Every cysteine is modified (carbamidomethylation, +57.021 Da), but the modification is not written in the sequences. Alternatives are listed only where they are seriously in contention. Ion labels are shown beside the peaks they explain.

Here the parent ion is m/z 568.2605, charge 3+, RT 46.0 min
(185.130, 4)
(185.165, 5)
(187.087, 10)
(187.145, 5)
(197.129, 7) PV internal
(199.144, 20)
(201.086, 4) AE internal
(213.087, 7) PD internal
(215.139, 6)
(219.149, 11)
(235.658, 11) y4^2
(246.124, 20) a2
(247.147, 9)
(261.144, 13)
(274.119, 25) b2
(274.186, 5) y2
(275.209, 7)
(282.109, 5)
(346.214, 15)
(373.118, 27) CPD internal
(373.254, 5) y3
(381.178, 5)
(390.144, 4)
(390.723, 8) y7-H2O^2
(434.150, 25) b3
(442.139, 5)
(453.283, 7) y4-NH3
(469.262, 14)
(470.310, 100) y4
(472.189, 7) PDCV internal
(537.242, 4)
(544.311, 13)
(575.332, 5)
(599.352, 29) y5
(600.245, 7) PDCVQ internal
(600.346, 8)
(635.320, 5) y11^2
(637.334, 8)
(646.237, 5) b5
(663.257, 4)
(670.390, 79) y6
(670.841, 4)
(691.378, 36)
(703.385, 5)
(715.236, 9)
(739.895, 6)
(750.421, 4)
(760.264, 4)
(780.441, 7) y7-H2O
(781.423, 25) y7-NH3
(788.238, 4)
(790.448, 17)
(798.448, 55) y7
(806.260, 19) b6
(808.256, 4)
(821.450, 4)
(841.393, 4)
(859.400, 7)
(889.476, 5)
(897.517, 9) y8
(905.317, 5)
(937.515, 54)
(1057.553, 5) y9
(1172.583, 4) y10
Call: SWCPDCVQAEPVVR (prob. 99%)
Modifications: only the fixed ones; Formula: C72H111N21O23S2; Calculated mass: 1701.7603 Da; Error: -0.4 ppm; Share of listed intensity explained: 59%; Bonds covered: 11 of 13; From protein: Thioredoxin domain-containing protein 17 (TXNDC17, Q9BRA2)
Probable second peptide in the scan: VVFVFGPDKK/2 at m/z 568.33, with 199.14 b2 | 275.21 y2 | 346.21 b3 | 544.31 y5 | 691.38 y6 | 790.45 y7 | 937.52 y8

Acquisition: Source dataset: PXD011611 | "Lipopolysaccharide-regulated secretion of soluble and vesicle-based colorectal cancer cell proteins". The sample analysed here came from Homo sapiens. Six colorectal cancer cell lines were exposed to lipopolysaccharide or left untreated to mimic perioperative bacterial product exposure. Their secretomes were split into soluble and extracellular vesicle fractions and profiled by label-free proteomics. Recorded for this sample: health: colorectal cancer. Proteolysis was carried out with trypsin. How were the spectra acquired? On Q Exactive, using HCD.